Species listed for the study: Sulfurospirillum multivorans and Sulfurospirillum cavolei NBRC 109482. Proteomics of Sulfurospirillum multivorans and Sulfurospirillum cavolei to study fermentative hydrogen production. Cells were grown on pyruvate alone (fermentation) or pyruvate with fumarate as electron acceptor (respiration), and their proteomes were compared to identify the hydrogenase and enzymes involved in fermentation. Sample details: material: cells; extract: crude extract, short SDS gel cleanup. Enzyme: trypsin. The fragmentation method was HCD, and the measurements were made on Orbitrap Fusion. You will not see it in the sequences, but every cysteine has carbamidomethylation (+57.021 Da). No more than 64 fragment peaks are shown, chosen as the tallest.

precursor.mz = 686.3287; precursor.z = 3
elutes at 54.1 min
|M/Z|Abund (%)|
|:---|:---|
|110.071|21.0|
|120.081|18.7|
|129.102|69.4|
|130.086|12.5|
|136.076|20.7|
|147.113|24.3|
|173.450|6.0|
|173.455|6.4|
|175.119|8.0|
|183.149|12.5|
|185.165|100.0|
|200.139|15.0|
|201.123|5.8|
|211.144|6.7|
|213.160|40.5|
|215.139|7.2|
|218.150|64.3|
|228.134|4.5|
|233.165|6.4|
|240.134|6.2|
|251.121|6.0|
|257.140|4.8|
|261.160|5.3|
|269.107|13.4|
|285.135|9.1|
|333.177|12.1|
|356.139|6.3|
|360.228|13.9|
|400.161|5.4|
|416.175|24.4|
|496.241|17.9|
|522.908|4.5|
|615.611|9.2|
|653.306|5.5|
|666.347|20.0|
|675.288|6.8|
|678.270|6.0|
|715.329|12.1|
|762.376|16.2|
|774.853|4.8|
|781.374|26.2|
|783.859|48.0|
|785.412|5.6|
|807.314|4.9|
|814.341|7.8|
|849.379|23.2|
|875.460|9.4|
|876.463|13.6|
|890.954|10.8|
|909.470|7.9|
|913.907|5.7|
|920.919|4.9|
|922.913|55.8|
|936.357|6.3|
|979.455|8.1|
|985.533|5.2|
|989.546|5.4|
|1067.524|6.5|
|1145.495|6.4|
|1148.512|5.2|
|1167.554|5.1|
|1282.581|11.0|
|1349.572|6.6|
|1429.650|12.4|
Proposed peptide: VIFMHFDEEKDGIYDAK (99%)
PTMs: none; Precursor mass error: +1.5 ppm; Bonds covered: 14 of 16; Source protein: Uncharacterized protein (SMUL_1234, A0AA86DZI2); Observed mass: 2055.964 Da; Order taken from the database: G12-I13
What each peak is:
| m/z | ion |
|---|---|
| 147.113 | y1+ |
| 218.150 | y2+ |
| 333.177 | y3+ |
| 496.241 | y4+ |
| 666.347 | y6+ |
| 781.374 | y7+ |
| 909.470 | y8+ |
| 1167.554 | y10+ |
| 1282.581 | y11+ |
| 1429.650 | y12+ |
| 715.329 | y12++ |
| 783.859 | y13++ |
| 849.379 | y14++ |
| 922.913 | y15++ |
| 615.611 | y15+++ |
| 979.455 | y16++ |
| 653.306 | y16+++ |
| 213.160 | b2+ |
| 360.228 | b3+ |
| 1148.512 | b9+ |
| 129.102 | y1-H2O+ |
| 130.086 | y1-NH3+ |
| 200.139 | y2-H2O+ |
| 201.123 | y2-NH3+ |
| 774.853 | y13-H2O++ |
| 913.907 | y15-H2O++ |
| 185.165 | a2+ |
| 233.165 | int IF-CO |
| 257.140 | int HF-CO |
| 261.160 | int IF |
| 269.107 | int MH |
| 285.135 | int HF |
| 400.161 | int HFD |
| 416.175 | int FMH |
| 110.071 | imm(H) |
| 120.081 | imm(F) |
| 136.076 | imm(Y) |